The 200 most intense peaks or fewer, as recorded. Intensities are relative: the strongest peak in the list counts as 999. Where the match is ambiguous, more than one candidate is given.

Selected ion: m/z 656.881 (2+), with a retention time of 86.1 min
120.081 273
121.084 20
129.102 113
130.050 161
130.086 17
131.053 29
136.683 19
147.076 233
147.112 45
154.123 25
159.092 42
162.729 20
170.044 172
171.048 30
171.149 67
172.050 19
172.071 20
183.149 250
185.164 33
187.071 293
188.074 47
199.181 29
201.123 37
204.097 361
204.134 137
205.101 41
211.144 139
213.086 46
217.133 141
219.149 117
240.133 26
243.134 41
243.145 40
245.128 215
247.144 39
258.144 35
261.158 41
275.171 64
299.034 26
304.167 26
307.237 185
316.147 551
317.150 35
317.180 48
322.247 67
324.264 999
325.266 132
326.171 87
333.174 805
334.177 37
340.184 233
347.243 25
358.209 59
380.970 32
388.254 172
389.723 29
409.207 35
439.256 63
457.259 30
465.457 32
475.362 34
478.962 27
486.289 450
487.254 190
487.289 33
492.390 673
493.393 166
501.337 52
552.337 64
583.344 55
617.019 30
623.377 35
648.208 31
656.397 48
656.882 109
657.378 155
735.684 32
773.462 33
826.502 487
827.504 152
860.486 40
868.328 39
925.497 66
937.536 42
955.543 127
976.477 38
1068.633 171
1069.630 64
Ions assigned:
- y8, 826.50
- Imm-F, 120.08
- int PLE, 340.18
- b2, 245.13
- b4, 487.25
- y4, 388.25
- y10, 1068.63
- parent^2 13C, 657.38
- y8 13C, 827.50
- a2, 217.13
- y2, 204.13
- y9, 955.54
- y1-H2O, 129.10
- parent^2, 656.88
- int PDI, 326.17
- b8, 925.50
- y3, 275.17
- int PDIIL, 552.34
- y10 13C, 1069.63
- int PDII, 439.26
- b3, 358.21
- y11^2, 583.34
- y5, 501.34
- y1, 147.11
- y9-H2O, 937.54
- int PDIILA, 623.38
- y3-NH3, 258.14
- Imm-F 13C, 121.08
- y1-NH3, 130.09
Candidate peptides:
* FPLEPDIILAGK - 99%
Chemical formula: C63H101N13O17
Monoisotopic mass: 1311.7438 Da
Share of listed intensity explained: 32%
Organism: Candidatus Thiodictyon
Observed mass: 1311.747 Da

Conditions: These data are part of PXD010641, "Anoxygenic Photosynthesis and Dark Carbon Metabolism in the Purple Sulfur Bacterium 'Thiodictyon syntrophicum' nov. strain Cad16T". Source species: Candidatus Thiodictyon syntrophicum str. Cad16. Recorded for this sample: strain: Cad16T; genome: GCA_002813775.1; material: cells from in situ dialysis bag culture; medium: autotrophic Pfennig's medium II; setting: Lake Cadagno chemocline, in situ. Digestion protease: trypsin. Spectra were acquired by HCD fragmentation; the instrument was Q Exactive.